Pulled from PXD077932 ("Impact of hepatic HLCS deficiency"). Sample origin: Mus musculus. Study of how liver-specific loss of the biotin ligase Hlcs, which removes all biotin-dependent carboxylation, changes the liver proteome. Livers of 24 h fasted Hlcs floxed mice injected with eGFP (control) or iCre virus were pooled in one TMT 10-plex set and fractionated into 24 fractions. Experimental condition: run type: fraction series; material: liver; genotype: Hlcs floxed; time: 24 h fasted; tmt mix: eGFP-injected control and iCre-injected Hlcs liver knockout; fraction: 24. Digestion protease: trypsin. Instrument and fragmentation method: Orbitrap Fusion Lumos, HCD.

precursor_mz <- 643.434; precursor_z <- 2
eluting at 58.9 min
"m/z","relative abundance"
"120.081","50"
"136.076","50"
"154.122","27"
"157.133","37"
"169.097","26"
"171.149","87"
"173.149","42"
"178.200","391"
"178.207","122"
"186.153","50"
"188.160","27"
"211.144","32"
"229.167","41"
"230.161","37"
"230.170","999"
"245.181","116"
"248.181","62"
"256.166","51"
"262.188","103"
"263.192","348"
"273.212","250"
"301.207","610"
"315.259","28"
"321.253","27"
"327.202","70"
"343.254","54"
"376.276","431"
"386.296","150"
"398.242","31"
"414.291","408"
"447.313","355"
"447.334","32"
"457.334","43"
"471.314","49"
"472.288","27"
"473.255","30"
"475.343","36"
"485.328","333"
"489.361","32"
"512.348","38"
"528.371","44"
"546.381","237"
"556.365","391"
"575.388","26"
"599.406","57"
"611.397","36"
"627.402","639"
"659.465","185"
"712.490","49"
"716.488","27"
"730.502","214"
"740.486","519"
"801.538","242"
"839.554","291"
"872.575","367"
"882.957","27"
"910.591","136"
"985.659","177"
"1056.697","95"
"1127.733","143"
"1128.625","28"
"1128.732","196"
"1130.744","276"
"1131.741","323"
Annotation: 376.28 = y1, 447.31 = y2, 546.38 = y3, 659.47 = y4, 730.50 = y5, 801.54 = y6, 872.58 = y7, 985.66 = y8, 301.21 = b1, 414.29 = b2, 485.33 = b3, 556.37 = b4, 627.40 = b5, 740.49 = b6, 839.55 = b7, 910.59 = b8, 528.37 = y3-18, 273.21 = a1, 386.30 = a2, 457.33 = a3, 599.41 = a5, 712.49 = a6, 256.17 = internal IAA, 327.20 = internal IAAA, 230.17 = intact tag
Top hit: [TMT6plex]-AIAAALVAK[TMT6plex]
Reliability: high
Molecular formula: C54[13C]8H110N12[15N]2O14
Share of listed intensity explained: 69%
Backbone bonds with an ion: 8 of 8
Protein: 2-hydroxyacyl-CoA lyase 1 (Hacl1, Q9QXE0)
Neutral mass: 1284.853 Da
Cleavage: one end was not made by the enzyme